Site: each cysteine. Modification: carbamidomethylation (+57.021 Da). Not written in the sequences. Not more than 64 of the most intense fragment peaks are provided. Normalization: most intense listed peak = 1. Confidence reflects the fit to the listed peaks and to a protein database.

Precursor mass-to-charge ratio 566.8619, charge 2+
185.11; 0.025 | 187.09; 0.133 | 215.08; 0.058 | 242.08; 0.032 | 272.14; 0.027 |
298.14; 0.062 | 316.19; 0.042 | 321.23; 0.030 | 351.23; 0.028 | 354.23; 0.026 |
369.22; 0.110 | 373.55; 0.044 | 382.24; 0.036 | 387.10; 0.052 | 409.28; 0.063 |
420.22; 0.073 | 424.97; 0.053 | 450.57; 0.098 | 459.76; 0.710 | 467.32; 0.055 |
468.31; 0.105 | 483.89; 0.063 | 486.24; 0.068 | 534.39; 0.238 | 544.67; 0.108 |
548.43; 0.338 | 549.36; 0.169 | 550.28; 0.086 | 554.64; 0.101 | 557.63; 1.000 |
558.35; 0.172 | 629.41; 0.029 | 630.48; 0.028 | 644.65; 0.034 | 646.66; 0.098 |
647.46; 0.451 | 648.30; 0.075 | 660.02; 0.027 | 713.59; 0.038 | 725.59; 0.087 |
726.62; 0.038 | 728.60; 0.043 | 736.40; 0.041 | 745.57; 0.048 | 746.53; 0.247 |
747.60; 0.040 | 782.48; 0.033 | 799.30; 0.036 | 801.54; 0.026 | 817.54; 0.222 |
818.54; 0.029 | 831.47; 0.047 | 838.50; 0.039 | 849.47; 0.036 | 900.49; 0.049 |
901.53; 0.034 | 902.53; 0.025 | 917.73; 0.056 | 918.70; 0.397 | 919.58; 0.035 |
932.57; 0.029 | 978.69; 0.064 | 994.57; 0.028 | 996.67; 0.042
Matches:
  TLTAVLNVR[+10.0083]K[+8.0142] - 0.99
Modifications: a heavy SILAC label on R9 and a heavy SILAC label on K10; Bond coverage: 8 of 9; Protein's organism: Staphylococcus aureus; Observed mass: 1131.709 Da; Order not shown by the fragments: T1-L2
Peak identities: 187.09 (a(2)); 215.08 (b(2)); 298.14 (b(3)-H2O); 316.19 (b(3)); 321.23 (y(2)); 369.22 (b(4)-H2O); 409.28 (y(7)++); 459.76 (y(8)++); 468.31 (b(5)-H2O); 486.24 (b(5)); 534.39 (y(4)); 557.63 (prec-H2O++); 629.41 (y(5)-H2O); 647.46 (y(5)); 648.30 (y(5) M+1); 713.59 (b(7)); 746.53 (y(6)); 747.60 (y(6) M+1); 817.54 (y(7)); 818.54 (y(7) M+1); 918.70 (y(8)); 919.58 (y(8) M+1); 978.69 (b(9))

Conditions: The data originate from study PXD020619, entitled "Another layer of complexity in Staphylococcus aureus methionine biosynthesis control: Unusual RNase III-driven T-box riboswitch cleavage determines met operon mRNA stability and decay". Biological source: Staphylococcus aureus subsp. aureus str. Newman. Experimental condition: strain: Newman; material: cells; medium: chemically defined medium without methionine; treatment: methionine addition after methionine deprivation; dose: 10 mM methionine. The digest was prepared with trypsin. Fragment masses are of low resolution, good to about 0.5 m/z.